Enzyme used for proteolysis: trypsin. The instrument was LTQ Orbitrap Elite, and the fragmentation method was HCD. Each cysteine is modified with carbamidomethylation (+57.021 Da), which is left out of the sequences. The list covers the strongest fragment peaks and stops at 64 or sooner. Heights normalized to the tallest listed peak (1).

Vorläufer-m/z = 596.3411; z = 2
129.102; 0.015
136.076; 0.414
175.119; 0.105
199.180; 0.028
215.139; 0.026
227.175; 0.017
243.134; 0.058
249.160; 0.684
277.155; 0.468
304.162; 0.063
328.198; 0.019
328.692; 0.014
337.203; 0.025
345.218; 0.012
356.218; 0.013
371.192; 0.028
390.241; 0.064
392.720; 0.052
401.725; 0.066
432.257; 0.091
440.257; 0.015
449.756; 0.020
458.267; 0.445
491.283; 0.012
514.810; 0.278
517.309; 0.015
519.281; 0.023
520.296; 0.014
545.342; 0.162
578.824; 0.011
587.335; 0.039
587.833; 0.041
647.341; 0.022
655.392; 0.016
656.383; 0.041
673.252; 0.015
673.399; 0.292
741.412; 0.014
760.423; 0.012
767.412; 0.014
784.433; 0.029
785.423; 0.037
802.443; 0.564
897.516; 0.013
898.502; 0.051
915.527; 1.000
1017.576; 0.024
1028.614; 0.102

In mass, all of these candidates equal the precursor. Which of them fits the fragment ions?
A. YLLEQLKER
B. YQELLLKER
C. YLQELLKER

Answer: A
For the b and y ions, the match counts are 17 for A, 9 for B and 12 for C.

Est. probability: 99%
Peak identities:
  136.076 imm. Y
  175.119 y1
  199.180 int. LL-CO
  215.139 int. LE-CO
  227.175 int. LL
  243.134 int. LE
  249.160 a2
  277.155 b2
  304.162 y2
  328.198 y5-H2O^2
  328.692 y5-NH3^2
  337.203 y5^2
  356.218 int. LLE
  371.192 int. LEQ
  390.241 b3
  392.720 y6-H2O^2
  401.725 y6^2
  432.257 y3
  449.756 y7-NH3^2
  458.267 y7^2
  491.283 a4
  514.810 y8^2
  519.281 b4
  545.342 y4
  587.335 precursor-H2O^2
  587.833 precursor-NH3^2
  647.341 b5
  655.392 y5-H2O
  673.399 y5
  760.423 b6
  784.433 y6-H2O
  785.423 y6-NH3
  802.443 y6
  897.516 y7-H2O
  898.502 y7-NH3
  915.527 y7
  1028.614 y8